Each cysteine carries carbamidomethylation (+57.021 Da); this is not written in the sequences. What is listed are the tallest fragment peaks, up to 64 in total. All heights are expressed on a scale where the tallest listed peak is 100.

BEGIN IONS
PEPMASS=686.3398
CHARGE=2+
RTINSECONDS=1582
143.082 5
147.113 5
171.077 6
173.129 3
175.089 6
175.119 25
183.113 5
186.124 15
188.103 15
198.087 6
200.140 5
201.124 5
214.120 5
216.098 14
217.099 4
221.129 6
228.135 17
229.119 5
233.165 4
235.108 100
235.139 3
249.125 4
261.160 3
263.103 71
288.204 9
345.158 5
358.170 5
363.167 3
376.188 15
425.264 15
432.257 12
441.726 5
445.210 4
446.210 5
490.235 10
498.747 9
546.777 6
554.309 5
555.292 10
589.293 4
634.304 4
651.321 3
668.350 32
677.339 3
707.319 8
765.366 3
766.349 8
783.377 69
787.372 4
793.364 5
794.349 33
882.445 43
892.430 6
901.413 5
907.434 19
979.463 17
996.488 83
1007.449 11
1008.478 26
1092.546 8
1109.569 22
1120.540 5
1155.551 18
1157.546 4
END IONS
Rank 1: DFLNVDNEHIR (prob. 99%)
Modified residues: none
Mass error: +5.2 ppm
Matched intensity: 69%
Backbone bonds with an ion: 9 of 10
Order not shown by the fragments: D1-F2
Peak labels: 175.12 is y1 +R | 288.20 is y2 +I | 425.26 is y3 +H | 554.31 is y4 +E | 668.35 is y5 +N | 783.38 is y6 +D | 882.45 is y7 +V | 441.73 is y7²⁺ | 996.49 is y8 +N | 498.75 is y8²⁺ | 1109.57 is y9 +L | 555.29 is y9²⁺ | 263.10 is b2 +DF | 376.19 is b3 +L | 490.24 is b4 +N | 651.32 is y5-NH3 | 765.37 is y6-H2O | 766.35 is y6-NH3 | 979.46 is y8-NH3 | 1092.55 is y9-NH3 | 546.78 is y9-NH3²⁺ | 235.11 is a2 | 677.34 is p-H2O²⁺ | 186.12 is internal NV-CO | 200.14 is internal LN-CO | 214.12 is internal NV | 228.14 is internal LN | 233.17 is internal FL-CO | 261.16 is internal FL
Likely interfering peptide: NTFTLSCDGSLR, charge 2, m/z 685.82; its peaks: 216.10 is b2 | 363.17 is b3 | 432.26 is y4 | 707.32 is y6 | 794.35 is y7 | 907.43 is y8 | 1008.48 is y9 | 1155.55 is y10

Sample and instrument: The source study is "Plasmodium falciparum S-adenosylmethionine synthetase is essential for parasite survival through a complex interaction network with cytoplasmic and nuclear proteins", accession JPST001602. Experimental condition: organism: Plasmodium falciparum; strain: NF54; extract: streptavidin pull-down of biotinylated proteins; method: nanoLC-MS/MS Orbitrap Exploris 480 DDA positive mode. Protein cleavage by trypsin. Fragmented using HCD.